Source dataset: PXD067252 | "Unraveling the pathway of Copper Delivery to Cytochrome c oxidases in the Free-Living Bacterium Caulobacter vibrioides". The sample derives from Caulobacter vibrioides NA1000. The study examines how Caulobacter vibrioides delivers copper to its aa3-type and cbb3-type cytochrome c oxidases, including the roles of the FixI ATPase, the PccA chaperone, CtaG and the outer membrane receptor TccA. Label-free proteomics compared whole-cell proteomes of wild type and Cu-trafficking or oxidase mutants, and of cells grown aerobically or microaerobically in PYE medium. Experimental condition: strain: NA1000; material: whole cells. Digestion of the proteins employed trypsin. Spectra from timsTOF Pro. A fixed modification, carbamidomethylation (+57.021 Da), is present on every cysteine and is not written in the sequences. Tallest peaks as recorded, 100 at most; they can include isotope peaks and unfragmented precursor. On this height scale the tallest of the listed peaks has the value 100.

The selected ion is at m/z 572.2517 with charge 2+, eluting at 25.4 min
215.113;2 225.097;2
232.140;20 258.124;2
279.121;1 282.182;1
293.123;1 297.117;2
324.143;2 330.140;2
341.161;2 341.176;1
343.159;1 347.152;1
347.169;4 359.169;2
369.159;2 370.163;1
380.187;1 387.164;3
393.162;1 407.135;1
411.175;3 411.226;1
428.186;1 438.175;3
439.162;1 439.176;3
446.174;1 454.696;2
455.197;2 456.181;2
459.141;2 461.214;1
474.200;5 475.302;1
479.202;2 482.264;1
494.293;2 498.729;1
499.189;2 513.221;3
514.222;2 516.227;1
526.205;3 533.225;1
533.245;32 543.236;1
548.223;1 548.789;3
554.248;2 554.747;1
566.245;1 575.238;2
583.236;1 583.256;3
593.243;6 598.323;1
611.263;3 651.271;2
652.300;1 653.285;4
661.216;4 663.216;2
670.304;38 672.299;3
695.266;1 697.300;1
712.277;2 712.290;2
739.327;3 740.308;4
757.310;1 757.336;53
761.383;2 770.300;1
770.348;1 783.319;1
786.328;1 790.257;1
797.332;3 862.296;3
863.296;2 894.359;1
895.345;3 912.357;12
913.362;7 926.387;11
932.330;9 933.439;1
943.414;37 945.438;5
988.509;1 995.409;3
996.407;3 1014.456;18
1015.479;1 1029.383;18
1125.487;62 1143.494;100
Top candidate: EAWSHWDGR
ID confidence: 0.99
Mods: none; Precursor error: -0.4 ppm; Intensity explained: 66%; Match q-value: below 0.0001; Organism: Caulobacter vibrioides; Order taken from the database: G8-R9
Matched peaks:
  232.14 y2
  347.17 y3
  533.25 y4
  670.30 y5
  757.34 y6
  943.41 y7
  1014.46 y8
  387.16 b3
  474.20 b4
  611.26 b5
  797.33 b6
  912.36 b7
  215.11 y2-NH3
  330.14 y3-NH3
  516.23 y4-NH3
  258.12 y4-H2O²⁺
  652.30 y5-H2O
  653.29 y5-NH3
  739.33 y6-H2O
  740.31 y6-NH3
  926.39 y7-NH3
  498.73 y8-H2O²⁺
  369.16 b3-H2O
  456.18 b4-H2O
  593.24 b5-H2O
  894.36 b7-H2O
  359.17 a3
  1143.49 parent
  225.10 internal-SH
  324.14 internal-HW
  411.18 internal-WSH
  526.21 internal-SHWD
  370.16 b3-H2O isotope
  913.36 b7 isotope